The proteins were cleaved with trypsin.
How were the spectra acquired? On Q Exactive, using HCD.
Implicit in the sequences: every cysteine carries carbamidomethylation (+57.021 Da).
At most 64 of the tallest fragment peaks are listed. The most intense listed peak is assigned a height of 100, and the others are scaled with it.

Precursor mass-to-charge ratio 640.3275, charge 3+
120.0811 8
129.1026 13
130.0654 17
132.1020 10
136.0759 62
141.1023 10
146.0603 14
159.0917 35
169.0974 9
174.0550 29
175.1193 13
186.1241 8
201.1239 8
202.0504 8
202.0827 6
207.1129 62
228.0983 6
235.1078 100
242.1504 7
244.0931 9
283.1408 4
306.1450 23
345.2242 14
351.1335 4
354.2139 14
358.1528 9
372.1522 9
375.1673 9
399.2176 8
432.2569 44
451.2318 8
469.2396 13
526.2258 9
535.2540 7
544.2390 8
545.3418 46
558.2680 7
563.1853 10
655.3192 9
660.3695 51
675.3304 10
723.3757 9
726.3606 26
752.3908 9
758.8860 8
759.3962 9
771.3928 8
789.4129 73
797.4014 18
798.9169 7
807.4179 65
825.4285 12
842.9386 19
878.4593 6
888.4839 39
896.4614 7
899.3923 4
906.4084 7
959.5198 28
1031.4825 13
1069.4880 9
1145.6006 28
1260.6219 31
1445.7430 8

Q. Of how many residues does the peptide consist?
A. Its length is 18 residues.

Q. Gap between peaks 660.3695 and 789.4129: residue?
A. The distance between the peaks is 129.0434, which fits the residue mass of glutamate (E), 129.0426.

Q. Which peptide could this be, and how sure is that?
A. YAAPAGKDWAVEDLSGLR
ID confidence: secure
Other contenders: none close

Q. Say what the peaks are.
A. 235.1078 b2, 789.4129 y7, 807.4179 y15^2+, 136.0759 immonium Y, 207.1129 a2, 660.3695 y6, 545.3418 y5, 432.2569 y4, 888.4839 y8, 159.0917 immonium W, 1260.6219 y11, 1145.6006 y10, 959.5198 y9, 306.1450 b3, 842.9386 y16^2+, 345.2242 y3, 354.2139 int(PAGK), 469.2396 int(PAGKD), 175.1193 y1, 141.1023 int(AP-CO), 169.0974 int(AP), 655.3192 int(PAGKDW), 723.3757 y13^2+, 758.8860 y14^2+, 771.3928 y7-H2O, 201.1239 int(LS), 1445.7430 y13, 186.1241 int(GK), 878.4593 y17^2+

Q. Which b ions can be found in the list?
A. b2 and b3.

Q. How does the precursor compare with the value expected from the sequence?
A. The computed m/z is 640.3268; the error is therefore +1.1 ppm.

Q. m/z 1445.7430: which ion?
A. The identity of the m/z 1445.7430 peak is y13: the last 13 residues (GKDWAVEDLSGLR), charge 1+.